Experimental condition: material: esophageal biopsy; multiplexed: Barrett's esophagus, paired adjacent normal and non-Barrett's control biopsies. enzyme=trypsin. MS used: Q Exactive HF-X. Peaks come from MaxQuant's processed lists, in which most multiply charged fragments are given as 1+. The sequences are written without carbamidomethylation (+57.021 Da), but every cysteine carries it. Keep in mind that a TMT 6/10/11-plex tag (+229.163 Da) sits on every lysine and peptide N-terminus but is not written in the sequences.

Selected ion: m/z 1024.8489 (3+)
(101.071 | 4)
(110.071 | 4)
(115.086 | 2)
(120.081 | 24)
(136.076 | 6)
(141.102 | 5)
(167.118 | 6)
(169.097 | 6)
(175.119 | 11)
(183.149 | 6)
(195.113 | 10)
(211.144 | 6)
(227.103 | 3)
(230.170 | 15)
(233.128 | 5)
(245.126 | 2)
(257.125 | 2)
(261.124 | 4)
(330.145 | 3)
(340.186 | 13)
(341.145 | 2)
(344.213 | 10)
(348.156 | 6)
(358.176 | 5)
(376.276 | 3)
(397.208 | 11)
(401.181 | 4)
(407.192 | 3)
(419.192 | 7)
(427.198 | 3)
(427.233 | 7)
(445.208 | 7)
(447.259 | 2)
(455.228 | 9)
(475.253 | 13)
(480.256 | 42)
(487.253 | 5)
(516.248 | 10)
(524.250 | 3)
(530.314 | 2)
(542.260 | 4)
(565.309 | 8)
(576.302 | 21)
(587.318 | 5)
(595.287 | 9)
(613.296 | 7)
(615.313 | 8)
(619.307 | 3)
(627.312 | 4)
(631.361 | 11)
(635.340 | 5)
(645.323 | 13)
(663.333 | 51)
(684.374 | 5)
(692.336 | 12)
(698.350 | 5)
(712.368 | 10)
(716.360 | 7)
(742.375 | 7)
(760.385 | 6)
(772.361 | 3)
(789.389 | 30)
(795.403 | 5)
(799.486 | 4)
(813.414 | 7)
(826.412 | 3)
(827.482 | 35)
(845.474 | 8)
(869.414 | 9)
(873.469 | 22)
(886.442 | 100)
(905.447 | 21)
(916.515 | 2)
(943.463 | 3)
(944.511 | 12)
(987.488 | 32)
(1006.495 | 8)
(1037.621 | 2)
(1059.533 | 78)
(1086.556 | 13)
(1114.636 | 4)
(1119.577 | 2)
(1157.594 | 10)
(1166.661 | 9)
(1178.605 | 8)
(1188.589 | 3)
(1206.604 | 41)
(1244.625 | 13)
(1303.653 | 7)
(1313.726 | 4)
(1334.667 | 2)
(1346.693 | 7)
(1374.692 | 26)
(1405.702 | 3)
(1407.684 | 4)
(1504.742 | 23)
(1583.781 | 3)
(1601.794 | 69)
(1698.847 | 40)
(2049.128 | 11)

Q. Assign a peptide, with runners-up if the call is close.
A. NMTSPIADFPAPPPYSAVTPPPDAFSR (secure, 99%)

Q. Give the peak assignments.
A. y1 at 175.119 | y4 at 480.256 | y5 at 595.287 | y6 at 692.336 | y7 at 789.389 | y8 at 886.442 | y9 at 987.488 | y10 at 1086.556 | y11 at 1157.594 | y12 at 1244.625 | y13 at 1407.684 | y14 at 1504.742 | y15 at 1601.794 | y16 at 1698.847 | b1 at 344.213 | b2 at 475.253 | b3 at 576.302 | b4 at 663.333 | b5 at 760.385 | b6 at 873.469 | b7 at 944.511 | b8 at 1059.533 | b9 at 1206.604 | b10 at 1303.653 | b11 at 1374.692 | y2-NH3 at 245.126 | y7-NH3 at 772.361 | y8-NH3 at 869.414 | y15-H2O at 1583.781 | b4-H2O at 645.323 | b5-H2O at 742.375 | b9-H2O at 1188.589 | a2 at 447.259 | a4 at 635.340 | a6 at 845.474 | a7 at 916.515 | a9 at 1178.605 | a11 at 1346.693 | PA-CO internal at 141.102 | PP-CO internal at 167.118 | PA internal at 169.097 | PI-CO internal at 183.149 | PP internal at 195.113 | PI internal at 211.144 | PY-CO internal at 233.128 | PY internal at 261.124 | PYS-H2O internal at 330.145 | PYS internal at 348.156 | PPY internal at 358.176 | PIAD internal at 397.208 | PPPD internal at 407.192 | PYSA internal at 419.192 | PPYS internal at 445.208 | PPPY internal at 455.228 | PPYSA internal at 516.248 | PPPYS internal at 542.260 | PPPYSA internal at 613.296 | PPYSAV internal at 615.313 | PYSAVT internal at 619.307 | Imm-F at 120.081 | Imm-Y at 136.076 | tag ion at 230.170

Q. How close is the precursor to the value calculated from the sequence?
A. Expected m/z 1024.8495; deviation -0.5 ppm.

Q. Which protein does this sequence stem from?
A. Synaptopodin-2 (SYNPO2, Q9UMS6), residues 608 to 634.

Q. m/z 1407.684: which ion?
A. That's y13 at m/z 1407.684, in other words the last 13 residues (YSAVTPPPDAFSR), charge 1+.